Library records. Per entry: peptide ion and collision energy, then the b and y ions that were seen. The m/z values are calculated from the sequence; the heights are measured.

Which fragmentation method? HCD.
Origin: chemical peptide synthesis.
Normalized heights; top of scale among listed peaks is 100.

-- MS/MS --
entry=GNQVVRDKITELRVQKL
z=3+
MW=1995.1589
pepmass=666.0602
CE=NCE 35
"M/Z","Abund","annotation"
"132.102","24","y1"
"172.072","27","b2"
"260.197","18","y2"
"300.130","34","b3"
"399.199","12","b4"
"493.803","7","y8++"
"505.791","35","b9++"
"643.425","18","y5"
"654.368","18","b6"
"749.957","12","y12++"
"755.428","18","b13++"
"756.509","31","y6"
"769.395","19","b7"
"799.491","26","y13++"
"849.025","46","y14++"
"868.992","28","b15++"
"885.552","27","y7"
"897.490","51","b8"
"913.055","32","y15++"
"933.039","18","b16++"
"986.599","100","y8"
"1099.683","18","y9"
"1240.664","6","b11"

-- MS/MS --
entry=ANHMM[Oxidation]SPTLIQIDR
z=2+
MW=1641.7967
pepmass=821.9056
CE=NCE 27
"M/Z","Abund","annotation"
"175.119","25","y1"
"186.087","67","b2"
"323.146","59","b3"
"403.230","8","y3"
"454.187","25","b4"
"531.289","22","y4"
"601.222","14","b5"
"644.373","15","y5"
"688.254","25","b6"
"729.366","100","y12++"
"786.387","10","y13++"
"955.557","73","y8"
"1042.589","45","y9"
"1112.523","18","b10"
"1189.625","39","y10"
"1320.665","34","y11"
"1468.692","13","b13"

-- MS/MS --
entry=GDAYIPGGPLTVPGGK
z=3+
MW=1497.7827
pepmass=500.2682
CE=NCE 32
"M/Z","Abund","annotation"
"131.081","1","y3++"
"147.113","22","y1"
"173.056","14","b2"
"204.134","8","y2"
"244.093","36","b3"
"261.156","9","y3"
"336.208","30","y7++"
"358.208","100","y4"
"384.734","2","y8++"
"407.156","25","b4"
"457.277","2","y5"
"490.282","22","y11++"
"520.240","9","b5"
"546.824","5","y12++"
"558.325","5","y6"
"671.409","26","y7"
"731.336","2","b8"
"768.461","2","y8"
"825.483","2","y9"
"979.557","3","y11"

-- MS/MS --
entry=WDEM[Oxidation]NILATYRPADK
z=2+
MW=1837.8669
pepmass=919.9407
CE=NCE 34
"M/Z","Abund","annotation"
"147.113","25","y1"
"262.140","10","y2"
"302.114","13","b2"
"430.230","26","y4"
"431.156","17","b3"
"578.192","14","b4"
"586.331","17","y5"
"749.394","17","y6"
"850.442","38","y7"
"921.479","68","y8"
"1034.563","100","y9"
"1147.647","28","y10"
"1261.690","17","y11"

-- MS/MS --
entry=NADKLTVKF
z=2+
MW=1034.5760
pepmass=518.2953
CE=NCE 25
"M/Z","Abund","annotation"
"166.086","29","y1"
"186.087","42","b2"
"294.181","62","y2"
"301.114","12","b3"
"368.242","3","y6++"
"393.250","11","y3"
"425.755","9","y7++"
"429.209","6","b4"
"435.756","43","b8++"
"461.274","28","y8++"
"494.297","18","y4"
"542.293","17","b5"
"607.381","23","y5"
"643.341","26","b6"
"735.476","23","y6"
"742.409","100","b7"
"850.503","50","y7"
"870.504","14","b8"
"921.540","7","y8"

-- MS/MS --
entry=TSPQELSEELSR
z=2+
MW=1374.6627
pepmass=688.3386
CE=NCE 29
"M/Z","Abund","annotation"
"175.119","2","y1"
"189.087","4","b2"
"262.151","3","y2"
"375.235","3","y3"
"414.198","1","b4"
"504.278","3","y4"
"543.241","1","b5"
"545.772","2","y9++"
"594.299","100","y10++"
"633.320","5","y5"
"637.815","3","y11++"
"656.325","1","b6"
"720.352","21","y6"
"833.436","19","y7"
"962.479","31","y8"
"1090.537","10","y9"
"1187.590","12","y10"

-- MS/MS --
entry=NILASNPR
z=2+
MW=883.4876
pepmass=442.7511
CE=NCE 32
"M/Z","Abund","annotation"
"175.119","1","y1"
"228.134","21","b2"
"272.172","5","y2"
"329.188","1","y6++"
"341.218","5","b3"
"386.215","3","y3"
"412.255","1","b4"
"473.247","15","y4"
"544.284","44","y5"
"657.368","100","y6"
"770.452","1","y7"